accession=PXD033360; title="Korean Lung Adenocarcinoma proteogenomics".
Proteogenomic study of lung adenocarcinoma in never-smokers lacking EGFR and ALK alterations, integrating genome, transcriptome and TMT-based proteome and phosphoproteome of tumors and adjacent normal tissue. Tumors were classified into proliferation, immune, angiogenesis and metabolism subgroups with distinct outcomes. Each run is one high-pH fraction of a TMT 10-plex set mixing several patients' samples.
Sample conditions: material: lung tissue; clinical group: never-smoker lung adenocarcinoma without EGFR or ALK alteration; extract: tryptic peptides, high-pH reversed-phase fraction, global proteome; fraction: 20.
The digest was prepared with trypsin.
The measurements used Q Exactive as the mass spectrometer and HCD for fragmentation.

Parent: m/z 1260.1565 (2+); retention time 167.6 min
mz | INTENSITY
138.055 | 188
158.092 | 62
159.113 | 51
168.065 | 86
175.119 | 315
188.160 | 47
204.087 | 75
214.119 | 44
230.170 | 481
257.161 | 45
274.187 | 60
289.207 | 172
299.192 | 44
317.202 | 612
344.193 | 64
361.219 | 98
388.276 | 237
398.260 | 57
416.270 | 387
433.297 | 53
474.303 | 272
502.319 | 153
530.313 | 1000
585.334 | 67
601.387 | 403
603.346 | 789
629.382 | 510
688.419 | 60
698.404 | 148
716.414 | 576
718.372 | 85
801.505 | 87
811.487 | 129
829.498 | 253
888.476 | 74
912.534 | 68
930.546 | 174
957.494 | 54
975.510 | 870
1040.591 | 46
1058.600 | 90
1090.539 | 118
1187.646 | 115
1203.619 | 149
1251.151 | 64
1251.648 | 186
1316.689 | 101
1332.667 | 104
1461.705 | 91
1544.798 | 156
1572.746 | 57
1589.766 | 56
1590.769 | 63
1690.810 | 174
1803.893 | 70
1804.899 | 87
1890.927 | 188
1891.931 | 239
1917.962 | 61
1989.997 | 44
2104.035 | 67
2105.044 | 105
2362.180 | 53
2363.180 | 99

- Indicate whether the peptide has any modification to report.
  Yes. Modification list: a TMT 6/10/11-plex tag on the N-terminus.

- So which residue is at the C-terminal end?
  Arginine, R.

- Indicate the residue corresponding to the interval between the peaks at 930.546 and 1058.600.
  The gap comes to 128.054. The residue that fits is glutamine (Q), residue mass 128.059.

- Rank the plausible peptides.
    (+229.16)-SVNVSLTQEELDSGLDELSVR: almost certain

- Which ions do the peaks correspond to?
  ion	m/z
y1-NH3	158.092
y1	175.119
int. VN	214.119
cleaved tag	230.170
y2-NH3	257.161
y2	274.187
a1	289.207
b1	317.202
y3-NH3	344.193
y3	361.219
a2	388.276
b2-H2O	398.260
b2	416.270
y4	474.303
a3	502.319
b3	530.313
y5-H2O	585.334
a4	601.387
y5	603.346
b4	629.382
a5	688.419
b5-H2O	698.404
b5	716.414
y6	718.372
a6	801.505
b6-H2O	811.487
b6	829.498
y8	888.476
b7-H2O	912.534
b7	930.546
y9-H2O	957.494
y9	975.510
b8-H2O	1040.591
b8	1058.600
y10	1090.539
b9	1187.646
y11	1203.619
precursor-H2O++	1251.151
precursor-NH3++	1251.648
b10	1316.689
y12	1332.667
y13	1461.705
b12	1544.798
y14-NH3	1572.746
y14	1589.766
y14 M+1	1590.769
y15	1690.810
y16	1803.893
y16 M+1	1804.899
y17	1890.927
y17 M+1	1891.931
y18	1989.997
y19	2104.035
y19 M+1	2105.044

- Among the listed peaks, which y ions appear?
  y1, y2, y3, y4, y5, y6, y8, y9, y10, y11, y12, y13, y14, y15, y16, y17, y18 and y19.